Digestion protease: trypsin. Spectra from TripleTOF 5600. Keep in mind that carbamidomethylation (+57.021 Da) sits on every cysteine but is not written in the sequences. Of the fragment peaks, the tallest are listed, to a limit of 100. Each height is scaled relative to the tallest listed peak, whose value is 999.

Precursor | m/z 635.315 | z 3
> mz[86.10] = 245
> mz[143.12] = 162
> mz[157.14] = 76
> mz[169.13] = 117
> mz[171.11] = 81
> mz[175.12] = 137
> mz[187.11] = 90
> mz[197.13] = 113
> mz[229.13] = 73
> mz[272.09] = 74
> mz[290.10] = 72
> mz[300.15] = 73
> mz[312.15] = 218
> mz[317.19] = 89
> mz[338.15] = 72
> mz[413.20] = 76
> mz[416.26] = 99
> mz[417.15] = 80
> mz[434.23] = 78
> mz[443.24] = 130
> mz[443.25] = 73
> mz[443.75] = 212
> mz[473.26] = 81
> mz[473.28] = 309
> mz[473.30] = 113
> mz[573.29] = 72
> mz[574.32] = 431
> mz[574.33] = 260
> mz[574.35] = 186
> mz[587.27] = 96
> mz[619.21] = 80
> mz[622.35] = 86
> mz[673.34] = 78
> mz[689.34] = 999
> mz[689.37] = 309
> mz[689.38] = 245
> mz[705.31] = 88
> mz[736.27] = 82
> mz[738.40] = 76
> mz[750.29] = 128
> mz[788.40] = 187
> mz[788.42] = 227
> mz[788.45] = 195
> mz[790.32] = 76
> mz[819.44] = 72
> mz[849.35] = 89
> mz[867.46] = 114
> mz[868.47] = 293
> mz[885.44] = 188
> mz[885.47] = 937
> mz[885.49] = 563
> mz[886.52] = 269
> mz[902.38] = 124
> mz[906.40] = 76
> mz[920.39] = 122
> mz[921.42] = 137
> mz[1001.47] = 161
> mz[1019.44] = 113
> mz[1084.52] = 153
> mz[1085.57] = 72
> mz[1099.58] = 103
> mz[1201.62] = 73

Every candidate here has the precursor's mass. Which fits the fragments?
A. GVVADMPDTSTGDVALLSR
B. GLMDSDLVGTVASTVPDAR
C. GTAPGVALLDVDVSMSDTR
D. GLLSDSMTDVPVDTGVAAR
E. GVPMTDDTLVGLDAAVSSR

GLLSDSMTDVPVDTGVAAR, option D. Compare the matched b and y ions: 1 for A, 2 for B, 1 for C, 13 for D and 1 for E.

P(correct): 0.99
Peak identities:
86.10,immonium L/I
143.12,a2
171.11,b2
175.12,y1
229.13,y2-NH3
312.15,int(DVP)
317.19,y3
413.20,int(TDVP)
416.26,y4
434.23,y9-H2O 2+
443.24,y9 2+
473.28,y5
573.29,b6
574.33,y6
689.37,y7
788.42,y8
867.46,y9-H2O
885.47,y9
902.38,b9-H2O
920.39,b9
1001.47,b10-H2O
1099.58,y11